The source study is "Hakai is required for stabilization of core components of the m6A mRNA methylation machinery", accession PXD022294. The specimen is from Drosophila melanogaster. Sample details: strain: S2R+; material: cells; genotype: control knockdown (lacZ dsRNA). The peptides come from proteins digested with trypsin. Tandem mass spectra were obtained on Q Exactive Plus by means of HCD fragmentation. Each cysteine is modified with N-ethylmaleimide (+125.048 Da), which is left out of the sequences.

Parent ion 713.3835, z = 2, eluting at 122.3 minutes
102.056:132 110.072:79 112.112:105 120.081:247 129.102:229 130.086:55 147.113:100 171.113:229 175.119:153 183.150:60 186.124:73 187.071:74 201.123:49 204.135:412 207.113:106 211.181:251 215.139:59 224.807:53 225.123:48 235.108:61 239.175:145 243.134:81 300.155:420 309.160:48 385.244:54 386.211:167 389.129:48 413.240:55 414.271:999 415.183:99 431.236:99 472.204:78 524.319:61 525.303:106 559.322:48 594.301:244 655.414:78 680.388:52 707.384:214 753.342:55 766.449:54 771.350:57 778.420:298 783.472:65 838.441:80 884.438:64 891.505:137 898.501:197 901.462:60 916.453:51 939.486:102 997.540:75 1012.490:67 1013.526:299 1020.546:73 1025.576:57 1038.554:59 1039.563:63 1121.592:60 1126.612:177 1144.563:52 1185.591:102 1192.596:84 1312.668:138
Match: IGELDDQLQPIGK (0.99)
Chemical formula: C62H104N16O22; Error: +0.9 ppm; Share of listed intensity explained: 56%; Bonds covered: 11 of 12; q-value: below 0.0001; Source protein: Endoribonuclease Dcr-1 (Dcr-1, Q9VCU9); Location: 903-915; Precursor neutral mass: 1424.752 Da
Annotation:
102.056 132 immonium E
110.072 79 n/a
112.112 105 n/a
120.081 247 n/a
129.102 229 y1-H2O
130.086 55 y1-NH3
147.113 100 y1
171.113 229 b2
175.119 153 n/a
183.150 60 n/a
186.124 73 y2-H2O
187.071 74 int. GE
201.123 49 n/a
204.135 412 y2
207.113 106 n/a
211.181 251 n/a
215.139 59 int. EL-CO
224.807 53 n/a
225.123 48 int. EL-H2O
235.108 61 n/a
239.175 145 n/a
243.134 81 int. EL
300.155 420 b3
309.160 48 n/a
385.244 54 a4
386.211 167 n/a
389.129 48 n/a
413.240 55 b4
414.271 999 y4
415.183 99 int. GELD
431.236 99 n/a
472.204 78 int. LDDQ
524.319 61 n/a
525.303 106 y5-NH3
559.322 48 n/a
594.301 244 n/a
655.414 78 y6
680.388 52 n/a
707.384 214 n/a
753.342 55 b7-H2O
766.449 54 y7-NH3
771.350 57 b7
778.420 298 n/a
783.472 65 y7
838.441 80 n/a
884.438 64 b8
891.505 137 n/a
898.501 197 y8
901.462 60 n/a
916.453 51 n/a
939.486 102 n/a
997.540 75 n/a
1012.490 67 b9
1013.526 299 y9
1020.546 73 n/a
1025.576 57 n/a
1038.554 59 n/a
1039.563 63 n/a
1121.592 60 n/a
1126.612 177 y10
1144.563 52 n/a
1185.591 102 n/a
1192.596 84 n/a
1312.668 138 y12
Apparently also in the isolation window: FSGDELALYQQR, 2+, precursor 713.85. Ions: y1 175.119, b2 235.108, y3 431.236, y4 594.301, y5 707.384, y6 778.420, y7 891.505, y8 1020.546, y10 1192.596